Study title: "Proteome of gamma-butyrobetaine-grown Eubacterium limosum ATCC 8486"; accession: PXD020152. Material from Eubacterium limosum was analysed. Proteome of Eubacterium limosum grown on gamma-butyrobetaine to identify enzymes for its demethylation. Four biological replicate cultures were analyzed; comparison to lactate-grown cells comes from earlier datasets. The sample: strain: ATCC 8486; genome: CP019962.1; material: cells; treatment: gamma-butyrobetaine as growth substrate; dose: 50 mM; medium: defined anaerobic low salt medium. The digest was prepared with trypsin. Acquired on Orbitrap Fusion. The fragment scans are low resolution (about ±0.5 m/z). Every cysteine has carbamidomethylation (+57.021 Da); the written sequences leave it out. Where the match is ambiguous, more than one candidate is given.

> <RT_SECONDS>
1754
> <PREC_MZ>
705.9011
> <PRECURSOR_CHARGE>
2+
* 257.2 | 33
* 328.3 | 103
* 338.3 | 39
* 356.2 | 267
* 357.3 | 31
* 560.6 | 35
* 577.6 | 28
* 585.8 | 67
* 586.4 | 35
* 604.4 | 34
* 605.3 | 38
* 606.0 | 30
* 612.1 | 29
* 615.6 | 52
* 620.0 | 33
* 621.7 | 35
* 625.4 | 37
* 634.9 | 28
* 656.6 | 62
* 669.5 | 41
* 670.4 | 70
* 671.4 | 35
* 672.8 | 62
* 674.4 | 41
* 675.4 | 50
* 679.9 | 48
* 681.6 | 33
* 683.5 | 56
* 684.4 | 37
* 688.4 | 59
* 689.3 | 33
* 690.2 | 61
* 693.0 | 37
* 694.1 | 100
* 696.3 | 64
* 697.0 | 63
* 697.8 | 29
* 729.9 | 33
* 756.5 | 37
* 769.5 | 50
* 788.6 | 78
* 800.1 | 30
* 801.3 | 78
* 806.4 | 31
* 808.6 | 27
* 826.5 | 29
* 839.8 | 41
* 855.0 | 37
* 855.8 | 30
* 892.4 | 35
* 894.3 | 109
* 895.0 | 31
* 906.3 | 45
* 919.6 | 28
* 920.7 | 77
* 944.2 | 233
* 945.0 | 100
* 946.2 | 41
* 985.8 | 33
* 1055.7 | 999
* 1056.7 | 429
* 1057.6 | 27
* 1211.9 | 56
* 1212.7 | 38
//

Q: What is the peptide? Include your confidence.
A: AQGVPAVALSGALEK
Confidence: confident

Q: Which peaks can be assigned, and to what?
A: [(257.2, "b3"), (328.3, "a4"), (338.3, "b4-18"), (356.2, "b4"), (357.3, "b4 M+1"), (586.4, "y6-18"), (604.4, "y6"), (694.1, "b8"), (788.6, "y8"), (894.3, "b10"), (1055.7, "y11"), (1056.7, "y11 M+1")]

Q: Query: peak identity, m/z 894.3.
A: m/z 894.3 = b10; the first 10 residues (AQGVPAVALS), charge 1+.

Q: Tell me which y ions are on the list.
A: y6, y8 and y11.

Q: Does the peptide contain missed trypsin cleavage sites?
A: No missed sites.